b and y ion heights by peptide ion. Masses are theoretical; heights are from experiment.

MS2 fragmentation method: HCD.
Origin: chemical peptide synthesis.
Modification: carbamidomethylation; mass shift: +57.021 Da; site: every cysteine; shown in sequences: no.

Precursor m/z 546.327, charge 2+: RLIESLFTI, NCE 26
(132.102, 17) = y1
(233.150, 61) = y2
(300.179, 1) = b5 2+
(356.721, 4) = b6 2+
(380.218, 6) = y3
(383.277, 2) = b3
(430.255, 3) = b7 2+
(480.779, 17) = b8 2+
(512.319, 4) = b4
(599.351, 8) = b5
(712.435, 54) = b6
(859.504, 100) = b7
(960.551, 21) = b8

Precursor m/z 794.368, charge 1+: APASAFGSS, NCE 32
(169.097, 64) = b2
(193.082, 8) = y2
(240.134, 40) = b3
(327.166, 100) = b4
(397.172, 22) = y4
(398.203, 87) = b5
(545.272, 47) = b6
(555.241, 13) = y6
(602.293, 17) = b7
(689.325, 12) = b8
(723.331, 22) = y8

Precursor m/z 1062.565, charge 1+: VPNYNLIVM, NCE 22
(474.235, 5) = b4
(588.278, 9) = b5
(701.362, 38) = b6
(814.446, 100) = b7
(913.514, 76) = b8
(963.497, 4) = y8

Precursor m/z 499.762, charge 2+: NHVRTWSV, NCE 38
(118.086, 22) = y1
(205.118, 28) = y2
(252.109, 61) = b2
(254.143, 4) = b4 2+
(304.667, 3) = b5 2+
(351.178, 7) = b3
(397.706, 3) = b6 2+
(442.741, 16) = y7 2+
(507.279, 6) = b4
(608.326, 9) = b5
(648.346, 60) = y5
(747.415, 100) = y6
(794.406, 5) = b6
(884.474, 6) = y7

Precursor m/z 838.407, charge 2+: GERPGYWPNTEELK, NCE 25
(147.113, 47) = y1
(260.197, 87) = y2
(343.172, 50) = b3
(389.239, 30) = y3
(518.282, 10) = y4
(619.330, 10) = y5
(644.291, 10) = b11 2+
(660.310, 37) = b6
(708.813, 60) = b12 2+
(745.375, 57) = y12 2+
(765.355, 58) = b13 2+
(830.425, 100) = y7
(846.389, 99) = b7
(1016.505, 9) = y8
(1057.485, 12) = b9
(1158.533, 12) = b10
(1287.575, 27) = b11
(1333.642, 48) = y11
(1416.618, 73) = b12
(1529.702, 37) = b13

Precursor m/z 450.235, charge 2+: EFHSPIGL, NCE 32
(132.102, 95) = y1
(189.123, 100) = y2
(414.177, 41) = b3
(501.209, 52) = b4
(598.262, 21) = b5
(711.346, 15) = b6
(768.367, 7) = b7

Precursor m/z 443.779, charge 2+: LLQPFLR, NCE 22
(175.119, 7) = y1
(227.175, 29) = b2
(266.666, 1) = y4 2+
(288.203, 4) = y2
(330.695, 9) = y5 2+
(355.234, 19) = b3
(387.237, 3) = y6 2+
(435.271, 4) = y3
(532.324, 100) = y4
(660.383, 56) = y5
(773.467, 5) = y6

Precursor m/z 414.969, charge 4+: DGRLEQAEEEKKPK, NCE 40
(147.113, 23) = y1
(165.082, 4) = b3 2+
(173.056, 3) = b2
(244.166, 100) = y2
(250.681, 2) = y4 2+
(286.145, 4) = b5 2+
(315.203, 3) = y5 2+
(329.157, 75) = b3
(350.175, 1) = b6 2+
(372.261, 27) = y3
(379.724, 5) = y6 2+
(442.241, 21) = b4
(444.245, 9) = y7 2+
(479.764, 16) = y8 2+
(500.355, 13) = y4
(571.283, 24) = b5
(608.314, 3) = y10 2+
(629.398, 11) = y5
(699.342, 4) = b6
(758.441, 12) = y6
(887.483, 3) = y7
(958.520, 1) = y8

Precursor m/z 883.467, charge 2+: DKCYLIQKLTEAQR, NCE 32
(175.119, 41) = y1
(244.129, 13) = b2
(303.178, 5) = y2
(374.215, 16) = y3
(404.160, 33) = b3
(567.223, 18) = b4
(600.359, 6) = y10 2+
(604.305, 33) = y5
(680.307, 25) = b5
(681.891, 7) = y11 2+
(717.389, 50) = y6
(761.906, 41) = y12 2+
(793.391, 20) = b6
(825.953, 34) = y13 2+
(845.484, 64) = y7
(921.450, 6) = b7
(973.543, 100) = y8
(1049.545, 6) = b8
(1086.627, 79) = y9
(1199.711, 44) = y10
(1362.774, 22) = y11
(1522.805, 4) = y12

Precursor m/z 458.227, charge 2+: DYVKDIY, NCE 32
(182.081, 100) = y1
(279.098, 45) = b2
(295.165, 6) = y2
(378.166, 10) = b3
(506.261, 13) = b4
(538.287, 39) = y4
(621.288, 58) = b5
(637.356, 34) = y5
(734.372, 11) = b6

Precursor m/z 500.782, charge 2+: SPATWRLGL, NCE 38
(132.102, 5) = y1
(185.092, 33) = b2
(189.123, 3) = y2
(256.129, 10) = b3
(357.177, 1) = b4
(457.266, 5) = y8 2+
(458.309, 10) = y4
(644.388, 39) = y5
(699.357, 2) = b6
(745.436, 77) = y6
(816.473, 100) = y7
(913.525, 6) = y8

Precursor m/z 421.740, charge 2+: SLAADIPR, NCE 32
(175.119, 8) = y1
(201.123, 32) = b2
(272.172, 17) = y2
(343.198, 3) = b4
(385.256, 46) = y3
(500.283, 20) = y4
(571.320, 32) = y5
(642.357, 100) = y6

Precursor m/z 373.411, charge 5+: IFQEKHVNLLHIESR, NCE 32
(175.119, 24) = y1
(252.642, 3) = y4 2+
(261.160, 4) = b2
(262.151, 69) = y2
(321.172, 68) = y5 2+
(377.714, 15) = y6 2+
(391.194, 78) = y3
(406.563, 17) = y10 3+
(434.256, 8) = y7 2+
(449.261, 4) = y11 3+
(491.277, 15) = y8 2+
(492.276, 7) = y12 3+
(498.767, 12) = b8 2+
(504.278, 100) = y4
(518.261, 1) = b4
(534.962, 2) = y13 3+
(540.812, 20) = y9 2+
(555.309, 5) = b9 2+
(609.341, 26) = y10 2+
(641.337, 88) = y5
(673.389, 4) = y11 2+
(754.421, 24) = y6
(867.505, 6) = y7
(981.548, 16) = y8
(996.526, 3) = b8
(1080.616, 4) = y9
(1109.610, 3) = b9